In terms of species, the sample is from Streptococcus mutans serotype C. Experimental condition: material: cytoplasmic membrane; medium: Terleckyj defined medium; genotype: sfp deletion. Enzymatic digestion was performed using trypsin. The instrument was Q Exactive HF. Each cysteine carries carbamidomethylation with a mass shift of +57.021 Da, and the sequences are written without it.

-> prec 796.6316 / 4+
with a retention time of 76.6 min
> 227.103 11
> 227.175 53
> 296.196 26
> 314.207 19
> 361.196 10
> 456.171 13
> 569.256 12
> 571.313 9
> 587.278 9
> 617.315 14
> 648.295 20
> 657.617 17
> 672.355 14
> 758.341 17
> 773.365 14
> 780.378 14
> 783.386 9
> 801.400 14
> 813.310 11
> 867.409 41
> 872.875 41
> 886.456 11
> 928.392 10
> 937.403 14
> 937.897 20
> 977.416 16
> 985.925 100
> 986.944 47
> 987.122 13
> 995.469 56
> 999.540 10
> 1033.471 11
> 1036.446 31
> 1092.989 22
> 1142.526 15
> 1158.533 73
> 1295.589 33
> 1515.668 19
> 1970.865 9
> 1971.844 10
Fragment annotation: [(361.196, "y2 +WR"), (617.315, "y4 +QQ"), (780.378, "y5 +Y"), (867.409, "y6 +S"), (995.469, "y7 +Q"), (1158.533, "y8 +Y"), (1295.589, "y9 +H"), (648.295, "y9²⁺"), (1515.668, "y11 +GY"), (758.341, "y11²⁺"), (872.875, "y14²⁺ +GGD"), (937.403, "y15²⁺ +E"), (985.925, "y16²⁺ +P"), (657.617, "y16³⁺"), (1036.446, "y17²⁺ +T"), (1092.989, "y18²⁺ +L"), (1142.526, "y19²⁺ +V"), (227.175, "b2 +IL"), (314.207, "b3 +S"), (999.540, "b9"), (928.392, "y15-H2O²⁺"), (977.416, "y16-NH3²⁺"), (296.196, "b3-H2O"), (227.103, "int(PE)"), (456.171, "int(PEGGD)"), (937.897, "y15²⁺ iso1")]
Best hit: ILSVEN(deam)DKVLTPEGGDGYHYQSYQQWR (0.85); else ILSVENDKVLTPEGGDGYHYQSYQQWR isolated at M+1 (0.05)
Either deamidation, or the instrument picked a heavier isotope.
Mods: deamidation on N6 | Theoretical neutral mass: 3182.4945 Da | Cleavages seen: 16 of 26 | Protein: Levansucrase (ftf, P11701) | Protein positions: 361-387 | Species: Streptococcus mutans | Order not fixed by the main ion series: V4-K8, G14-D16, G17-Y18, W26-R27